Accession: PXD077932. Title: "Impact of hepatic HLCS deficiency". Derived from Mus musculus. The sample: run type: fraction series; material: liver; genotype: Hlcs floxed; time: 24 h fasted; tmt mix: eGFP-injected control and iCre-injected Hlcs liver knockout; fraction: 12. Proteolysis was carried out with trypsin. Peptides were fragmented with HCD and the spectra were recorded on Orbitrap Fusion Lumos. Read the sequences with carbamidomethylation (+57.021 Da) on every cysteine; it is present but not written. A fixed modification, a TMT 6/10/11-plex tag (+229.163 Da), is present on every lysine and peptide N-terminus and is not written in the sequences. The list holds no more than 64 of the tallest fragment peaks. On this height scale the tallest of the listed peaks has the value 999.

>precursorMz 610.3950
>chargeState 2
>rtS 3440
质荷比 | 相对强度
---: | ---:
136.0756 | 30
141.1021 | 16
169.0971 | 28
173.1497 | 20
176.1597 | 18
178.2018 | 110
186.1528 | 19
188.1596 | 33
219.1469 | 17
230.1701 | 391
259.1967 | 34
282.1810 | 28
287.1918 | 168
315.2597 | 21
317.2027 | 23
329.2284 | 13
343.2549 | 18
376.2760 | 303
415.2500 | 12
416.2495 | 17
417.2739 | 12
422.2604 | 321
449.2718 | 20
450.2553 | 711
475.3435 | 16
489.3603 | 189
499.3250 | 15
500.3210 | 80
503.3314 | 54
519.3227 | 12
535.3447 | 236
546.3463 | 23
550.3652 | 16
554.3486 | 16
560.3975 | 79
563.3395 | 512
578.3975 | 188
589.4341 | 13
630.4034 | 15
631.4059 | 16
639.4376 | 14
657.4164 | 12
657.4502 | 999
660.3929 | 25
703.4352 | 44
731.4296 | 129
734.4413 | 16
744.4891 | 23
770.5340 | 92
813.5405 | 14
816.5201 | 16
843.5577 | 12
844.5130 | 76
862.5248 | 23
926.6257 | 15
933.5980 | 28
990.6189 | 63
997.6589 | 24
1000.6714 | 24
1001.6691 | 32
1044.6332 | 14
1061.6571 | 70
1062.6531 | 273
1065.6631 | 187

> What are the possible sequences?
GYIPALK
P(correct): 99%
Could also be: nothing close

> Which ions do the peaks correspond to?
136.0756 is Y immonium, 141.1021 is PA-CO internal, 169.0971 is PA internal, 230.1701 is tag ion, 259.1967 is a1, 282.1810 is IPA internal, 287.1918 is b1, 329.2284 is y4++, 376.2760 is y1, 422.2604 is a2, 450.2553 is b2, 489.3603 is y2, 535.3447 is a3, 560.3975 is y3, 563.3395 is b3, 639.4376 is y4-H2O, 657.4502 is y4, 660.3929 is b4, 703.4352 is a5, 731.4296 is b5, 770.5340 is y5, 816.5201 is a6, 844.5130 is b6, 933.5980 is y6

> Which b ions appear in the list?
b1, b2, b3, b4, b5 and b6.

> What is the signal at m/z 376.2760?
The peak at m/z 376.2760 belongs to y1, i.e. the last residue (K), charge 1+.